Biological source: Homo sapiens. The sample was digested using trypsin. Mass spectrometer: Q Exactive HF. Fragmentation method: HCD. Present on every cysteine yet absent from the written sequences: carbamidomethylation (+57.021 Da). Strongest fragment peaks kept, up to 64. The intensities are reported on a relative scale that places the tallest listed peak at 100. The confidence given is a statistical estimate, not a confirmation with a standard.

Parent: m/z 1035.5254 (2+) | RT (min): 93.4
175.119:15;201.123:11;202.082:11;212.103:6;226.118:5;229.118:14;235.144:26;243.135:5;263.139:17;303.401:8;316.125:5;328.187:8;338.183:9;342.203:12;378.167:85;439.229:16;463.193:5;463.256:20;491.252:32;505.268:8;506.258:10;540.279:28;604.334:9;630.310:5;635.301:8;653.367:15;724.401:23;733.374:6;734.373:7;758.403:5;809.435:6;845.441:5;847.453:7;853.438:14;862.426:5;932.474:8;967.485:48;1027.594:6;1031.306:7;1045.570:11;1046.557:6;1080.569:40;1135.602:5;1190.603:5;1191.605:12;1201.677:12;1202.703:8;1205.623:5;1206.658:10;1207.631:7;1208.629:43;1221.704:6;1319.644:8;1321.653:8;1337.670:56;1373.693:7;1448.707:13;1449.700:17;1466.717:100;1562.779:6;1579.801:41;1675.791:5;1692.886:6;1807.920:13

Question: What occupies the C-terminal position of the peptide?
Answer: R, arginine.

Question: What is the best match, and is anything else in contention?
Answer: YVDLIEEQLNEALTTYR [confident]

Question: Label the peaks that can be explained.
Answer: 175.119 y1, 201.123 internal DL-CO, 229.118 internal DL, 235.144 a2, 243.135 internal IE, 263.139 b2, 328.187 internal VDL, 338.183 y2, 342.203 internal DLI, 378.167 b3, 439.229 y3, 463.256 a4, 491.252 b4, 540.279 y4, 604.334 b5, 653.367 y5, 724.401 y6, 733.374 b6, 853.438 y7, 862.426 b7, 967.485 y8, 1080.569 y9, 1191.605 y10-NH3, 1208.629 y10, 1337.670 y11, 1448.707 y12-H2O, 1449.700 y12-NH3, 1466.717 y12, 1562.779 y13-NH3, 1579.801 y13, 1692.886 y14, 1807.920 y15

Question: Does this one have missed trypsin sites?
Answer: Zero missed sites.